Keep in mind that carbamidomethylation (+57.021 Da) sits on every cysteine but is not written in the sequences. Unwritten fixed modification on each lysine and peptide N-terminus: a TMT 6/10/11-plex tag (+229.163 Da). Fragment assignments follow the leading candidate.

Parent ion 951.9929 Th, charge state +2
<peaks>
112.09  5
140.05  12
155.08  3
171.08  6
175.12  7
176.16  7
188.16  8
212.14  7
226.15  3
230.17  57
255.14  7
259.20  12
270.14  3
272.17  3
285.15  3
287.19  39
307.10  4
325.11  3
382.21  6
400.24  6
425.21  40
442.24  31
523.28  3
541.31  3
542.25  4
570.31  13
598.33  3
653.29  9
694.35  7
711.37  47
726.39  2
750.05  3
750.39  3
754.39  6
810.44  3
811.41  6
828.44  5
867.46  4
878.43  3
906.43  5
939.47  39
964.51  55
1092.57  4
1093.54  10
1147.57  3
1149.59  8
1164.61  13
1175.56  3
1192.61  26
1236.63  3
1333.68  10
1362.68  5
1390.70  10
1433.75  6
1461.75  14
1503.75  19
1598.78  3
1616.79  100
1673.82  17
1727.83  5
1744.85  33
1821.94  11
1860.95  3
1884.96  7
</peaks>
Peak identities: imm R-17 112.09; int(GP) 155.08; int(P[Oxidation]G) 171.08; y1 175.12; cleaved tag 230.17; y2-17 255.14; a1 259.20; int(GVP[Oxidation]) 270.14; y2 272.17; b1 287.19; int(QPGV) 382.21; b2 400.24; y4-17 425.21; y4 442.24; int(PGVP[Oxidation]GV) 523.28; y5 541.31; b4 570.31; y6 598.33; y7-17 694.35; y7 711.37; a6 726.39; b6 754.39; y8 810.44; b7 811.41; y9 867.46; b8 939.47; y10 964.51; y11 1092.57; b10 1093.54; y12 1149.59; a11 1164.61; b11 1192.61; y13 1236.63; y14 1333.68; b13 1362.68; y15 1390.70; a14 1433.75; b14 1461.75; y16 1503.75; y17-18 1598.78; y17 1616.79
Best hit: GP[Oxidation]P[Oxidation]GPSGQPGVP[Oxidation]GVP[Oxidation]GPR
Estimated confidence: likely, 75%

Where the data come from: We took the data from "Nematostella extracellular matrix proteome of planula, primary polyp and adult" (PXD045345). The sample was obtained from Nematostella vectensis. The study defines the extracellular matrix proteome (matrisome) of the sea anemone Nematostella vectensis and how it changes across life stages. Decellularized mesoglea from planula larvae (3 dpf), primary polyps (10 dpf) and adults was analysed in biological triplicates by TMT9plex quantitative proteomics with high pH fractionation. The proteins had been digested by trypsin. MS/MS acquired on Q Exactive.